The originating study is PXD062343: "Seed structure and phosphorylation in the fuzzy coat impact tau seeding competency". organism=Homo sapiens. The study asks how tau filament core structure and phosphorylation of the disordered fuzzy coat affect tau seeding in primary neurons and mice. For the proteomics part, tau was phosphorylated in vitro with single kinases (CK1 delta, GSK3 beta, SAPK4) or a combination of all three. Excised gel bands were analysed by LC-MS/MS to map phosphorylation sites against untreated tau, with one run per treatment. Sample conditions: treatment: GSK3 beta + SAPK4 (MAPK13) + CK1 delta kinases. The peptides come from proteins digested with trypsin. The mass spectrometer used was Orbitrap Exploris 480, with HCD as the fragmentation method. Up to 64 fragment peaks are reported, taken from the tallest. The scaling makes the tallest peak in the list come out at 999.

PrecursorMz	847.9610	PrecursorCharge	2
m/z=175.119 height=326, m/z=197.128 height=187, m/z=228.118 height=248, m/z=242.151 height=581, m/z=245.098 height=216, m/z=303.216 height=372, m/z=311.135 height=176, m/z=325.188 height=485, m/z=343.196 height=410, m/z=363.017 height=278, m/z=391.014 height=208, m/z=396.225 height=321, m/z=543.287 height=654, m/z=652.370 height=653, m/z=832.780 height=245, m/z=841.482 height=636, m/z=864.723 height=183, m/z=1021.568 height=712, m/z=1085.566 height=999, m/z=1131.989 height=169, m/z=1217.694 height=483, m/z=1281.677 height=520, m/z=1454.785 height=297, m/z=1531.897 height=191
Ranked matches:
1. LQTAPVPM[Oxidation]PDLK[Formyl]NVK (speculative, 25%)
2. LQTAPVPM[Oxidation]PDLKNVK[Formyl] (speculative, 10%)
3. anything else (fair, 65%)
Precursor neutral mass: 1693.907 Da
Matched peaks for the first candidate: {"197.128": "internal-PV", "242.151": "b2", "325.188": "b3-H2O", "343.196": "b3", "396.225": "b4-H2O", "543.287": "y9^2+", "841.482": "y7", "1021.568": "y9-CH4SO", "1085.566": "y9", "1217.694": "y11-CH4SO", "1281.677": "y11"}